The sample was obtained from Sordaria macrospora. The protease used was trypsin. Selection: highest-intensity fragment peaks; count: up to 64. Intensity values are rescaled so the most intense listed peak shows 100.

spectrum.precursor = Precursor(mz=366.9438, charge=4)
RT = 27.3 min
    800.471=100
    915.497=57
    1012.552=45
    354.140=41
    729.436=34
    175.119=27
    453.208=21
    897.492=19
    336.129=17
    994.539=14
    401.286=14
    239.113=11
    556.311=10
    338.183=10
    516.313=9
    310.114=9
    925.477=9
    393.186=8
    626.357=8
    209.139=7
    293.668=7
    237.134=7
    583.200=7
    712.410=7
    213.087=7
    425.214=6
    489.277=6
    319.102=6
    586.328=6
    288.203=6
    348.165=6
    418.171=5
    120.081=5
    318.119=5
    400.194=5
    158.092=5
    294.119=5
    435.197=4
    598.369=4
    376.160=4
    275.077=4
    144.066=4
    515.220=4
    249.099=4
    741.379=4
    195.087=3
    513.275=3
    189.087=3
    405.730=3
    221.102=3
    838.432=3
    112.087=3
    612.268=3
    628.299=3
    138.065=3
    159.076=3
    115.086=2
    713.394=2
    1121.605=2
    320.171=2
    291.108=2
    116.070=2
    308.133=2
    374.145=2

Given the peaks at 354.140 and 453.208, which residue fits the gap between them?
The separation is 99.068, consistent with valine (V) at residue mass 99.068.

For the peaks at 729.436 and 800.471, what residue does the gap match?
Here the gap is 71.035, a match for alanine (A) with its residue mass of 71.037.

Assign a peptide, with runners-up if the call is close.
DTHVPDAGRDLIR - 99%

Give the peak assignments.
y7+ at 800.471; y8+ at 915.497; y9+ at 1012.552; b3+ at 354.140; y6+ at 729.436; y1+ at 175.119; b4+ at 453.208; y8-H2O+ at 897.492; b3-H2O+ at 336.129; y9-H2O+ at 994.539; y3+ at 401.286; int(TH) at 239.113; y10++ at 556.311; y9+++ at 338.183; y4+ at 516.313; b11+++ at 393.186; int(HV-CO) at 209.139; int(HV) at 237.134; y6-NH3+ at 712.410; int(PD) at 213.087; a4+ at 425.214; y2+ at 288.203; int(DAGR) at 400.194; y1-NH3+ at 158.092; b4-H2O+ at 435.197; a2+ at 189.087; int(TH-H2O) at 221.102; Imm-R-NH3 at 112.087; int(PDAGRD) at 612.268

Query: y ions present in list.
y1, y2, y3, y4, y6, y7, y8, y9 and y10.